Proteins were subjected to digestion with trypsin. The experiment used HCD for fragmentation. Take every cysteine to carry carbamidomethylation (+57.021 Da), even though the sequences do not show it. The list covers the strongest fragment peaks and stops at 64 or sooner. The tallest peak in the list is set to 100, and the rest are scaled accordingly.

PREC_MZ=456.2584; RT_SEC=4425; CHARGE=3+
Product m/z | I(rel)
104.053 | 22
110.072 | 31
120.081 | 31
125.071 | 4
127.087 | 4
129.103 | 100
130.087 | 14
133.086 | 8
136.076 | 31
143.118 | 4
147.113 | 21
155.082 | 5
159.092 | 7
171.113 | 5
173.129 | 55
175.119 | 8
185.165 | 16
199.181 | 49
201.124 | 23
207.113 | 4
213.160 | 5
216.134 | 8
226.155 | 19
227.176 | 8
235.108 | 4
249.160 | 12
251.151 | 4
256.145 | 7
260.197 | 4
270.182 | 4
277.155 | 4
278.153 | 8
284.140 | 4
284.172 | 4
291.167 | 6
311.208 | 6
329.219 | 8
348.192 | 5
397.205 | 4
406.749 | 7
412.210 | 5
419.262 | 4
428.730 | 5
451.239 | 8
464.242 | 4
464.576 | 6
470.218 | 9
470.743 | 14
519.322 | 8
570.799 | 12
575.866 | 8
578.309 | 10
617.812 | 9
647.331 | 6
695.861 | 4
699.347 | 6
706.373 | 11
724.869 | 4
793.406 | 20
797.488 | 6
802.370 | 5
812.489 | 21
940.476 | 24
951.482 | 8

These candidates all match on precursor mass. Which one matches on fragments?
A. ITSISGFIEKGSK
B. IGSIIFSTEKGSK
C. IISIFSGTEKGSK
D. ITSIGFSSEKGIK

Option C, IISIFSGTEKGSK. Match counts for b and y ions: 4 for A, 4 for B, 10 for C and 4 for D.

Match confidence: very strong
Fragment annotation: 147.113 [y1], 291.167 [y3], 419.262 [y4], 706.373 [y7], 793.406 [y8], 397.205 [y8++], 940.476 [y9], 470.743 [y9++], 570.799 [y11++], 227.176 [b2], 129.103 [y1-H2O], 130.087 [y1-NH3], 216.134 [y2-H2O], 199.181 [a2], 348.192 [int SIF], 120.081 [Imm-F]